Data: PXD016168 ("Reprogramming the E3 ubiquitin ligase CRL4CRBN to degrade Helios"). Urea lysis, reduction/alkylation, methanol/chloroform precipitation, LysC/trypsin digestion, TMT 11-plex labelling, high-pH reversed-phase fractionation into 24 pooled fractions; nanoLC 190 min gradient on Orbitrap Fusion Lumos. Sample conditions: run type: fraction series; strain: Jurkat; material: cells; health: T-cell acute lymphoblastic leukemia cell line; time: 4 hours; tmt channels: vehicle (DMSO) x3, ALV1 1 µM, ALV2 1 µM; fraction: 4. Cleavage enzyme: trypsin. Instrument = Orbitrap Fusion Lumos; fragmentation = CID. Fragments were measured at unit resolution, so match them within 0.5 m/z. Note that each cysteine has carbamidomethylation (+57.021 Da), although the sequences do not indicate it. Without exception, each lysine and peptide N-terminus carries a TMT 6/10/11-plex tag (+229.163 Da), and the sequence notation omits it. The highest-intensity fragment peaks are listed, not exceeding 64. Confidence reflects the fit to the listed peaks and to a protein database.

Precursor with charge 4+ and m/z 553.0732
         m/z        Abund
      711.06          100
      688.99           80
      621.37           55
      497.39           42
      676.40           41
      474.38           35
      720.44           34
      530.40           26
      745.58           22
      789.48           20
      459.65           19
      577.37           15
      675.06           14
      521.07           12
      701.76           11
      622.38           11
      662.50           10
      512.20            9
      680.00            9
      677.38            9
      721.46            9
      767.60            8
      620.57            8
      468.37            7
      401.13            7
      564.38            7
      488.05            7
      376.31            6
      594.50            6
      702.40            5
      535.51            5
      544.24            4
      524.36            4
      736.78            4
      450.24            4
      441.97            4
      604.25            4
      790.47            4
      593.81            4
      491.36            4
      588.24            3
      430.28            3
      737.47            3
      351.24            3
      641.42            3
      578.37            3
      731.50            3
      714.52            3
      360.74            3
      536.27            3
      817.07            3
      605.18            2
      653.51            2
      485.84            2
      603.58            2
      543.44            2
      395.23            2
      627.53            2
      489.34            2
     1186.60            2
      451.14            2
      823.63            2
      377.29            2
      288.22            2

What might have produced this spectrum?
SLFVLPHTDHLVGYIIR
Reliability: very strong

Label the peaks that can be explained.
288.22 y2, 360.74 y6^2, 430.28 b2, 459.65 b10^3, 474.38 y12^3, 485.84 y8^2, 497.39 b11^3, 512.20 y13^3 or b7^2, 530.40 b12^3, 543.44 y9^2, 564.38 y4, 577.37 b3, 578.37 b3 isotope, 593.81 y10^2, 620.57 b9^2, 621.37 y5, 622.38 y5 isotope, 662.50 y11^2, 676.40 b4, 677.38 b4 isotope, 680.00 b10-H2O^2, 688.99 b10^2, 711.06 y12^2, 720.44 y6, 721.46 y6 isotope, 745.58 b11^2, 767.60 y13^2, 789.48 b5, 790.47 b5 isotope, 817.07 y14^2, 1186.60 y10

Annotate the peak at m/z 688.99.
m/z 688.99 is labelled b10^2, which refers to the first 10 residues (SLFVLPHTDH), charge 2+.

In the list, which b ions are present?
b2, b3, b4, b5, b9, b10, b11 and b12.

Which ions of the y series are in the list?
y2, y4, y5, y6, y8, y9, y10, y11, y12, y13 and y14.